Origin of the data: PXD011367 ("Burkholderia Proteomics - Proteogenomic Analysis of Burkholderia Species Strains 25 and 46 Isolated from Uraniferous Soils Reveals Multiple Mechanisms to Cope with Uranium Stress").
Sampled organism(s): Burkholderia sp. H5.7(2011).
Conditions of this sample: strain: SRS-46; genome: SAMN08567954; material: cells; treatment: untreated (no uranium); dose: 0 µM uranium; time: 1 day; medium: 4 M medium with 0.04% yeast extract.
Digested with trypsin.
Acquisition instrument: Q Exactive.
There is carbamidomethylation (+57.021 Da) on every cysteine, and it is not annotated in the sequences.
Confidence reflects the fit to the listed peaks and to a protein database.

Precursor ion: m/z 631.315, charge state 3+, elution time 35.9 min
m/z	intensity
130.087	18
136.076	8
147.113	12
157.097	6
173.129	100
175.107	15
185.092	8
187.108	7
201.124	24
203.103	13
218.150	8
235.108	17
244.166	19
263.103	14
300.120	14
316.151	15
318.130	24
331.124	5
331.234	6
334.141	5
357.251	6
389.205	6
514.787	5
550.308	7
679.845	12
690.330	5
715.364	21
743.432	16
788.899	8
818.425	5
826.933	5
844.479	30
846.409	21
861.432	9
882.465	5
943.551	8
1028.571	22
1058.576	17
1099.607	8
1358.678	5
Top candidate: TVDFAGSDAPLKDDELAK (99%)
PTMs: none
Formula: C82H130N20O31
Precursor neutral mass: 1890.923 Da
Order not fixed by the main ion series: T1-V2, G6-D8, P10-L11, D13-E15
Fragment ions: y1 (147.113) | y2 (218.150) | y3 (331.234) | y6 (690.330) | y7 (818.425) | y9 (1028.571) | y9²⁺ (514.787) | y10 (1099.607) | y10²⁺ (550.308) | y13 (1358.678) | y13²⁺ (679.845) | y14²⁺ (715.364) | y15²⁺ (788.899) | y16²⁺ (846.409) | b2 (201.124) | b3 (316.151) | y1-NH3 (130.087) | a2 (173.129) | internal DF-CO (235.108) | internal DF (263.103) | internal AGSD (331.124) | internal DFA (334.141)
Probable co-eluting peptide: TTDVTGSIELPK, 2+, precursor 630.84. Ions: b2 (203.103) | y2 (244.166) | b3 (318.130) | y3 (357.251) | y7 (743.432) | y8 (844.479) | y9 (943.551) | y10 (1058.576)